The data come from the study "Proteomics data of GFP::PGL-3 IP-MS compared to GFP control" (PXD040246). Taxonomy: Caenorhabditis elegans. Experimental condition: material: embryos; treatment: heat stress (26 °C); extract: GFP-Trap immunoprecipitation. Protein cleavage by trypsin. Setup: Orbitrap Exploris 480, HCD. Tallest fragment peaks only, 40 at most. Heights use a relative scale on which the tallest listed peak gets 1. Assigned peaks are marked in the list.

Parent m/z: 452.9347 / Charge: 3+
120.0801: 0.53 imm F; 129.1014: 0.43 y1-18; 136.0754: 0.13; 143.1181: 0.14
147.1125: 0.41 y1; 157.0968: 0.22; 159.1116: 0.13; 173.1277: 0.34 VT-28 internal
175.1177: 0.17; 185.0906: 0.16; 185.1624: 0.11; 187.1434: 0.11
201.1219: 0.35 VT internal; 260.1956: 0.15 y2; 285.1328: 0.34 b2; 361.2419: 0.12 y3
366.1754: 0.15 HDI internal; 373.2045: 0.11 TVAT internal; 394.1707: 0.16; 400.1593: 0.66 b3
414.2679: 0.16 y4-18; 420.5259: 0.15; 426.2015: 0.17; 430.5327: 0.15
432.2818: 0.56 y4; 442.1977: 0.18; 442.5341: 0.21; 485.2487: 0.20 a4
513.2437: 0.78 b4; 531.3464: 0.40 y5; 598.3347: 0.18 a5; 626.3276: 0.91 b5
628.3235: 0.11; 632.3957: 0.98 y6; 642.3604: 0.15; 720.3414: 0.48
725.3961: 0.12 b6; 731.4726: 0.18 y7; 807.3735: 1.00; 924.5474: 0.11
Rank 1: FHDILVTVATIK 0.99
Modifications: none; Molecular formula: C64H105N15O17; Monoisotopic mass: 1355.7813 Da; Bond coverage: 10 of 11; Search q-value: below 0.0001; Protein's organism: Caenorhabditis elegans; Precursor neutral mass: 1355.782 Da; Residues the ladder does not order: F1-H2